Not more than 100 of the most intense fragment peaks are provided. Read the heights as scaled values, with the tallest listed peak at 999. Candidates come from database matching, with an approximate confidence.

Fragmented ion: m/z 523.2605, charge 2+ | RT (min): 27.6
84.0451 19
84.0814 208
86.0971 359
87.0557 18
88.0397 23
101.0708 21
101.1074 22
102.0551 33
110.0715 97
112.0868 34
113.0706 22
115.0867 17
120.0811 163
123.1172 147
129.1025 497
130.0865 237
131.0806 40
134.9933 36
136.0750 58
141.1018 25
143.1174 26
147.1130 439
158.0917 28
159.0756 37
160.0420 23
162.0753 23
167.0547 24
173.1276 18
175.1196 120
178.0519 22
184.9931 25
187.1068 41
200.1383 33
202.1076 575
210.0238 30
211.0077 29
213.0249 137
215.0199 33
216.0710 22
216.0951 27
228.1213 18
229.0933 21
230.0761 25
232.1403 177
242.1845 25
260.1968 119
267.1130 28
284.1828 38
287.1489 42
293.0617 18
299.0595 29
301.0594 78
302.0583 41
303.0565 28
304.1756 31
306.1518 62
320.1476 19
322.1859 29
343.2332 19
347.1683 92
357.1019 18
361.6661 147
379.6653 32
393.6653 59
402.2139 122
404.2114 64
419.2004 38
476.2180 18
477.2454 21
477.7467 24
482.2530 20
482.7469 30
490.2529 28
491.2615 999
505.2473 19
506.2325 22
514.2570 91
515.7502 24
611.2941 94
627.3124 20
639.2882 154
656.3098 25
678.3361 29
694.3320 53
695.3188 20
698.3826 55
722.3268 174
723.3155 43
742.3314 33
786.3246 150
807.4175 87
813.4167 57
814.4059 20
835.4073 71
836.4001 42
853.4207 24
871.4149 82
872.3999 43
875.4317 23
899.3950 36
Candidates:
1. FRDGYM[+15.9949]IK (prob. 99%)
Formula: C47H72N12O13S
Calculated monoisotopic mass: 1044.5063 Da
Mass error: +0.2 ppm
Backbone bonds with an ion: 6 of 7
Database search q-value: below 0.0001
Measured neutral mass: 1044.506 Da
Residues the ladder does not order: F1-R2
What each peak is:
- 84.0814: immonium K-NH3
- 86.0971: immonium L/I
- 88.0397: immonium D
- 101.1074: immonium K
- 112.0868: immonium R-NH3
- 120.0811: immonium F
- 129.1025: y_1-H2O
- 130.0865: y_1-NH3
- 136.0750: immonium Y
- 147.1130: y_1
- 242.1845: y_2-H2O
- 260.1968: y_2
- 287.1489: b_2-NH3
- 304.1756: b_2
- 320.1476: b_5++
- 343.2332: y_3-CH4SO
- 393.6653: b_6++
- 419.2004: b_3
- 476.2180: b_4
- 491.2615: precursor-CH4SO++
- 514.2570: precursor-H2O++
- 611.2941: a_5
- 627.3124: y_5
- 639.2882: b_5
- 722.3268: b_6-CH4SO
- 742.3314: y_6
- 786.3246: b_6
- 835.4073: b_7-CH4SO
- 871.4149: a_7
- 899.3950: b_7

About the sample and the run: The sample was sourced from Ectocarpus siliculosus. Histones acid-extracted from isolated nuclei, TCA-precipitated, separated on 14% SDS-PAGE; bands excised and digested with trypsin/LysC (or chymotrypsin, ArgC, elastase); nanoLC-MS/MS on Q Exactive HF-X or TripleTOF 6600, Mascot search. Sample conditions: strain: Ec32; material: histones from isolated nuclei; extract: acid-extracted histones, SDS-PAGE gel band, protease digest. For digestion, trypsin was used. Data were collected with HCD fragmentation on Q Exactive HF-X.